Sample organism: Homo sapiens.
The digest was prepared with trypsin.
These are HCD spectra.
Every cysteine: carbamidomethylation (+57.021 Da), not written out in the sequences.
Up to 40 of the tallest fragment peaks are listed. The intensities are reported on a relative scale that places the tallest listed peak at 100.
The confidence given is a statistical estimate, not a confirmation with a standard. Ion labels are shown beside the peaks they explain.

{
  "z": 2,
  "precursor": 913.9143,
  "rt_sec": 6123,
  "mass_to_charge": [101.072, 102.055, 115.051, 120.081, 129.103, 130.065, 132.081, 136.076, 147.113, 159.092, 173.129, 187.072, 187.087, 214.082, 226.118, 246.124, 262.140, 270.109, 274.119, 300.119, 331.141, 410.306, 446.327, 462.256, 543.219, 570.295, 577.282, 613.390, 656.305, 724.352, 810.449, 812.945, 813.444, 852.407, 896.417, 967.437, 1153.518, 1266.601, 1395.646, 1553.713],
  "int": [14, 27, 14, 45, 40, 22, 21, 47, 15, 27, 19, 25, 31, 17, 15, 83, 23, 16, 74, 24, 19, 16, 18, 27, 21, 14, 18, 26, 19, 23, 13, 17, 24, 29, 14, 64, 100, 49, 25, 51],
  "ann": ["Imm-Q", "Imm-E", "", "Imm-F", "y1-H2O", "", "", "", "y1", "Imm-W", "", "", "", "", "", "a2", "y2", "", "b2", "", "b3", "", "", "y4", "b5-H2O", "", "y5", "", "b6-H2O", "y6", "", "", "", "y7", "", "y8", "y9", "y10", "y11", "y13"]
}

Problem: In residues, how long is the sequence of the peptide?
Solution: 15 residues in total.

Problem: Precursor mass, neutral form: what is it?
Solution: 1825.814 Da = 2 × (m/z − 1.00728).

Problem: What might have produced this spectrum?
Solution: SWGTELWDQFDSLDK
ID confidence: 99%
Next best: none

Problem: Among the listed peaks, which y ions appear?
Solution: y1, y2, y4, y5, y6, y7, y8, y9, y10, y11 and y13.

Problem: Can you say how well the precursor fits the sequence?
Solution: The calculated m/z equals 913.9152; accordingly, the error equals -1.0 ppm.

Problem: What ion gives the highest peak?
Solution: The peak at m/z 1153.518 comes from y9, that is, the last 9 residues (WDQFDSLDK), charge 1+.

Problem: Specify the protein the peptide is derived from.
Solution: Formin-binding protein 1-like (FNBP1L, Q5T0N5), residues 2 to 16.